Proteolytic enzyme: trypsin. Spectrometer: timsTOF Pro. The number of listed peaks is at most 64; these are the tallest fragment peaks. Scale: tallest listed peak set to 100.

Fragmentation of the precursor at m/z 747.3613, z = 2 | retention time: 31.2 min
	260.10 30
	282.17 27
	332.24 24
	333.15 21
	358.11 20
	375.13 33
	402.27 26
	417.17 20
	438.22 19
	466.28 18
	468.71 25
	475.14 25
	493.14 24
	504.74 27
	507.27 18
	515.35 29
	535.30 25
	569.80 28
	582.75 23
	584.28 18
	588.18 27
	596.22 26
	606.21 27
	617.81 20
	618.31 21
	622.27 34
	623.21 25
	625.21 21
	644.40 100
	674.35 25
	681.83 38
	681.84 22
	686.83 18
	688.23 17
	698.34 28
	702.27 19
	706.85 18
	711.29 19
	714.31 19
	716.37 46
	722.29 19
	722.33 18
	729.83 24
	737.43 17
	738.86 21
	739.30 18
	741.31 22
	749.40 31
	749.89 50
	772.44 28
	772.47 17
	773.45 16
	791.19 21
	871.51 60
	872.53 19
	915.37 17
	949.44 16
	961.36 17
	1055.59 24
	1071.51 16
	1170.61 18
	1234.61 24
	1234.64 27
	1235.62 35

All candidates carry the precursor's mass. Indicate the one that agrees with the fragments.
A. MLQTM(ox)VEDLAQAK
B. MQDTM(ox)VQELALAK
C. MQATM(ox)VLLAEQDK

Candidate B. The b and y ion matches total 1 for A, 10 for B and 3 for C.

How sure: 99%
Fragment assignments:
- 644.40: y6
- 871.51: y8
- 375.13: b3
- 260.10: b2
- 515.35: y5
- 1234.64: y11
- 402.27: y4
- 623.21: b5
- 1055.59: y10-CH4SO
- 681.84: y12^2+
- 738.86: precursor-NH3^2+
- 618.31: y11^2+ isotope
- 617.81: y11^2+
- 358.11: b3-NH3
- 722.29: b6
- 772.47: y7
- 915.37: b8-CH4SO
- 961.36: b8-H2O